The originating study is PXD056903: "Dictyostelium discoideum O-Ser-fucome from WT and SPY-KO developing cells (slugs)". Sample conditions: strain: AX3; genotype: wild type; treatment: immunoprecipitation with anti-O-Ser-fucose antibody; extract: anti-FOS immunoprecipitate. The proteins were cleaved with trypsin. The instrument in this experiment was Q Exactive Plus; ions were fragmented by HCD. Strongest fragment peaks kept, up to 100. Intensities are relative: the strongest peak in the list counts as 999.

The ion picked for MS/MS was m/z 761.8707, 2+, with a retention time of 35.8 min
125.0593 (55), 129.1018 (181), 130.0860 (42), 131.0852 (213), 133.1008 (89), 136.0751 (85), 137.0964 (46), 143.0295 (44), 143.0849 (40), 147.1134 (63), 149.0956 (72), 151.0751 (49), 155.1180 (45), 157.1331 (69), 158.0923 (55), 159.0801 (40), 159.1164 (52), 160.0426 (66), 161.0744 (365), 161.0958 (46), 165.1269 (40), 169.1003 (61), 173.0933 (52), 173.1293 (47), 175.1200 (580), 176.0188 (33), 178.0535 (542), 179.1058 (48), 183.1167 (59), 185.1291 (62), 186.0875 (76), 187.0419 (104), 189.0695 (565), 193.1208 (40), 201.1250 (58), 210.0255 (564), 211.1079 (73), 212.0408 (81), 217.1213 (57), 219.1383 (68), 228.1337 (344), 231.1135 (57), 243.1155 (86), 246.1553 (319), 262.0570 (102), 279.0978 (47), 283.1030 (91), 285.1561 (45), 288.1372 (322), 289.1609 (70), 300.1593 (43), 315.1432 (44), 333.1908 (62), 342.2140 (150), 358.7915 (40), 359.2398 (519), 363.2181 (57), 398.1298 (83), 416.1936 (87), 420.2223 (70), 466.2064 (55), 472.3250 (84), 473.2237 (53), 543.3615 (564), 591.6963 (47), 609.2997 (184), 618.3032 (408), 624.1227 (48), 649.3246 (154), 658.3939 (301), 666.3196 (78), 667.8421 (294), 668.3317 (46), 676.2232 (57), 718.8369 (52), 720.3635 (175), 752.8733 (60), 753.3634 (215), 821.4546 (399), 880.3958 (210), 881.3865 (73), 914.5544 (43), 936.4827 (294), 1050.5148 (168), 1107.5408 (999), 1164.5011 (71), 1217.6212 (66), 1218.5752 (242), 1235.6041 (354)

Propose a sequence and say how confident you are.
GMVQGNDYDAILAR
Match confidence: near certain, 99%

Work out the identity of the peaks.
y1 (175.1200); y2 (246.1553); y3 (359.2398); y4 (472.3250); y5 (543.3615); y6 (658.3939); y7 (821.4546); y8 (936.4827); y9 (1050.5148); y10 (1107.5408); y11 (1235.6041); y11²⁺ (618.3032); y12²⁺ (667.8421); b2 (189.0695); b3 (288.1372); b4 (416.1936); b5 (473.2237); b11 (1164.5011); y1-NH3 (158.0923); y3-NH3 (342.2140); y11-NH3 (1218.5752); y11-H2O²⁺ (609.2997); a2 (161.0744); precursor-H2O²⁺ (752.8733); precursor-NH3²⁺ (753.3634); int(AI-CO) (157.1331); int(AI) (185.1291); int(QG) (186.0875); int(VQ) (228.1337); int(DY) (279.0978); int(VQG) (285.1561); imm. Y (136.0751)

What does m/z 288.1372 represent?
The peak at m/z 288.1372 comes from b3, that is, the first 3 residues (GMV), charge 1+.

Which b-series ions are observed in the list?
b2, b3, b4, b5 and b11.